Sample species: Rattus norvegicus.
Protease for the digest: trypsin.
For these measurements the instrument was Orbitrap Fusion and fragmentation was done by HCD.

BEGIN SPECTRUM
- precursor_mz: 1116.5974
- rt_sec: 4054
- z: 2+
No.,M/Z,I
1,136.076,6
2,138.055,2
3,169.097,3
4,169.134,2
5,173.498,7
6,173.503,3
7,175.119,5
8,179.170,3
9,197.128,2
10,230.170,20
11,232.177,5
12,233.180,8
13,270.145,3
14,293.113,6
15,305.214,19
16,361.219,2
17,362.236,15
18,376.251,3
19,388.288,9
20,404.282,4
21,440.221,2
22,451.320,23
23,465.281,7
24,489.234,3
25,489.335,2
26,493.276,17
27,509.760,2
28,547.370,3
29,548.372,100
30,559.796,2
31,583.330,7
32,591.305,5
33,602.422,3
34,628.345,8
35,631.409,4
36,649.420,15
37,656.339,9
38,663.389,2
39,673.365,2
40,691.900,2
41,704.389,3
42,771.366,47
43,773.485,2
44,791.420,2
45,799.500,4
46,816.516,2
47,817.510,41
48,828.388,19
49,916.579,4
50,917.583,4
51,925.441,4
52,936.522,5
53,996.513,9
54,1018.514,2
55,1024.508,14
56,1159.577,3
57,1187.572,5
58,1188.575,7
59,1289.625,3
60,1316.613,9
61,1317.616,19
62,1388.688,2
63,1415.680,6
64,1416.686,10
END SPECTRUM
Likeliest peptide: (+304.21)-GMYDGPVYEVPATPK(+304.21)
Reliability: 99%
Other contenders: n/a
Calculated monoisotopic mass: 2231.1793 Da
Matched intensity: 75%
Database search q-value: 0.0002
From protein: Dihydropyrimidinase-related protein 1 (Crmp1, Q62950)
Neutral mass: 2231.180 Da
Assigned peaks:
451.32: y1
548.37: y2
649.42: y3
817.51: y5
916.58: y6
362.24: b1
493.28: b2
656.34: b3
771.37: b4
828.39: b5
925.44: b6
1024.51: b7
1187.57: b8
1316.61: b9
1415.68: b10
631.41: y3-H2O
799.50: y5-H2O
465.28: a2
628.35: a3
996.51: a7
1159.58: a8
169.10: internal PA
169.13: internal PV-CO
197.13: internal PV
270.15: internal PAT
293.11: internal YE
489.23: internal PVYE
136.08: immonium Y
305.21: cleaved tag
917.58: y6 isotope
1188.58: b8 isotope
1416.69: b10 isotope